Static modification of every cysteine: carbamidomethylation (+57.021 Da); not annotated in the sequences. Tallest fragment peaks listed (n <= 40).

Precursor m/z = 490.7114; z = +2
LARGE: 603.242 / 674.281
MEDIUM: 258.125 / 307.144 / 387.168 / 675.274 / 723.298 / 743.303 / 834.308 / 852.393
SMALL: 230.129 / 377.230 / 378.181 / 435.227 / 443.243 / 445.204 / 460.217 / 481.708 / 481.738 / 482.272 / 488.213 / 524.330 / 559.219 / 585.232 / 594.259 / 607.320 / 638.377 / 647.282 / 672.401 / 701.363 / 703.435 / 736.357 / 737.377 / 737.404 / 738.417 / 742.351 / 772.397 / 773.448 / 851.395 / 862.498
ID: QFE(-h2o)TDACK
ID confidence: speculative
Fragment matches: b2-H2O = 258.13, y2 = 307.14, y3 = 378.18, b3 = 387.17, a4 = 460.22, prec-H2O^2 = 481.71, b4 = 488.21, b5-H2O = 585.23, y5 = 594.26, b5 = 603.24, b6 = 674.28, b7 = 834.31

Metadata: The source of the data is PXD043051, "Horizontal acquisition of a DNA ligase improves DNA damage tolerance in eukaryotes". The sample was taken from Adineta vaga. Bdelloid rotifer Adineta vaga was exposed to X-ray radiation and its soluble proteome was compared with non-irradiated animals at several times after irradiation. The aim was to find proteins induced by ionizing radiation, such as a horizontally acquired DNA ligase. Sample conditions: material: whole animal soluble protein extract. Digest: trypsin. Recorded on timsTOF Pro.